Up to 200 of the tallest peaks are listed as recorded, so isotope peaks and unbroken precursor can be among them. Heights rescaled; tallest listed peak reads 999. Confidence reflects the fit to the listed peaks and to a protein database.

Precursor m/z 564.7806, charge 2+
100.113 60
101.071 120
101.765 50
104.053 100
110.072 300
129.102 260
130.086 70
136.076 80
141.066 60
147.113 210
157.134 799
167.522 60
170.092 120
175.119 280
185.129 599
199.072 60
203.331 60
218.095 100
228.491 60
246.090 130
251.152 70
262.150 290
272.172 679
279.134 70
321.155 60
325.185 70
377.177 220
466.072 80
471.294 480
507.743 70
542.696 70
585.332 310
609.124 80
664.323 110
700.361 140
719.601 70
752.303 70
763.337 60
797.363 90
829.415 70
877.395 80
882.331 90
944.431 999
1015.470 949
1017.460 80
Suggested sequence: IADEDNPNLK, 0.99
Mods: none
Molecular formula: C47H77N13O19
Calculated monoisotopic mass: 1127.5459 Da
Error: +0.7 ppm
Explained intensity: 55%
Bonds covered: 7 of 9
Peptide ends: one end was not made by the enzyme
Residues the ladder does not order: P7-L9
Peak identities: 129.102 = y(1)-H2O+, 130.086 = y(1)-NH3+, 147.113 = y(1)+, 157.134 = a(2)+, 185.129 = b(2)+, 325.185 = int PNL, 471.294 = y(4)+, 585.332 = y(5)+, 700.361 = y(6)+, 829.415 = y(7)+, 944.431 = y(8)+, 1015.470 = y(9)+

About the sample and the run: For digestion, trypsin was used. Data acquired on Q Exactive.